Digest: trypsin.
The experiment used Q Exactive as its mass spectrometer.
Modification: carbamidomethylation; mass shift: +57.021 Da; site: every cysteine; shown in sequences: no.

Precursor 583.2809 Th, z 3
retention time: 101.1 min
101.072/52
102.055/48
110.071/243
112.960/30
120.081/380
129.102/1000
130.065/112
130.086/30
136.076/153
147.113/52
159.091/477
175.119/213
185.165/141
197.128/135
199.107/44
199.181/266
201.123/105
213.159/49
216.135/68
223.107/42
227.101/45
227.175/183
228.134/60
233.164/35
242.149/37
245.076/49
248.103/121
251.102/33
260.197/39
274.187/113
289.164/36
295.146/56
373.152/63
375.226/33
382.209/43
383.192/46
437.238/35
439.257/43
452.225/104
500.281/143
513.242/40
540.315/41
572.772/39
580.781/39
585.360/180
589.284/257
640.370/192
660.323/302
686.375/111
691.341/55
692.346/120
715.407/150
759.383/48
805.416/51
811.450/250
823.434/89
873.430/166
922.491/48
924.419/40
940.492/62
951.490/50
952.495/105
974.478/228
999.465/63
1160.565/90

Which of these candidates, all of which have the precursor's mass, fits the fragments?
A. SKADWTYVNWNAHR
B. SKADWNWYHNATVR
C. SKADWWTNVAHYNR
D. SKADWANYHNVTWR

Candidate C. Per candidate, the matched b and y ions number 4 for A, 5 for B, 12 for C and 4 for D.

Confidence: secure, 99%
What each peak is: {"immonium H": 110.071, "immonium Y": 136.076, "immonium W": 159.091, "y1": 175.119, "b2-NH3": 199.107, "b2": 216.135, "y2": 289.164, "y4(2+)": 295.146, "internal-ADW": 373.152, "y3": 452.225, "y9(2+)": 580.781, "y4": 589.284, "y5": 660.323, "y6": 759.383, "y7": 873.430, "y8": 974.478, "y9": 1160.565}